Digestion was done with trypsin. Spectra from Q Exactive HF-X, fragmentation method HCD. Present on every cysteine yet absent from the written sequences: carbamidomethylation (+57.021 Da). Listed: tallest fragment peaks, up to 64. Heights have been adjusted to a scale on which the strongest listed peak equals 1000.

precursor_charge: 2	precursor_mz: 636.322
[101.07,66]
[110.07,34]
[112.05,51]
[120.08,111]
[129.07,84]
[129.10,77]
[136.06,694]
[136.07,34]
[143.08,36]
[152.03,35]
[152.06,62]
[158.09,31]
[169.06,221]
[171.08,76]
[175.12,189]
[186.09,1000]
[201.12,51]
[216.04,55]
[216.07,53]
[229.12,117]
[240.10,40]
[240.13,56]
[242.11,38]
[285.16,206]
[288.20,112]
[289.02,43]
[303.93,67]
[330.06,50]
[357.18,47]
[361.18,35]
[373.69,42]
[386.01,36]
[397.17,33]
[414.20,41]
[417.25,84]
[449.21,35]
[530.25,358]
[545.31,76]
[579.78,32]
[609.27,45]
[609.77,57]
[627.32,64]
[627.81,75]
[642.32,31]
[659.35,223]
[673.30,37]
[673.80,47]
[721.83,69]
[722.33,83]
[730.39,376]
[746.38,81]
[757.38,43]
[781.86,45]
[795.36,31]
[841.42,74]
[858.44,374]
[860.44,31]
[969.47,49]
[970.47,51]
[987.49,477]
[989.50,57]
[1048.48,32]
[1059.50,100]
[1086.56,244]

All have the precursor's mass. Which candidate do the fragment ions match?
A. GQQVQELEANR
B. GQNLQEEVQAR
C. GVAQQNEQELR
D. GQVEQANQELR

D, that is, GQVEQANQELR. The number of matched b and y ions is 3 for A, 3 for B, 4 for C and 12 for D.

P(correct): 0.99
Interpreted peaks: 175.12 (y1), 288.20 (y2), 417.25 (y3), 545.31 (y4), 659.35 (y5), 730.39 (y6), 858.44 (y7), 987.49 (y8), 1086.56 (y9), 186.09 (b2), 285.16 (b3), 414.20 (b4), 642.32 (y5-NH3), 841.42 (y7-NH3), 969.47 (y8-H2O), 970.47 (y8-NH3), 169.06 (b2-NH3), 397.17 (b4-NH3), 158.09 (a2), 627.32 (precursor-H2O++), 627.81 (precursor-NH3++), 201.12 (internal VE-CO), 229.12 (internal VE), 357.18 (internal QVE), 101.07 (immonium Q)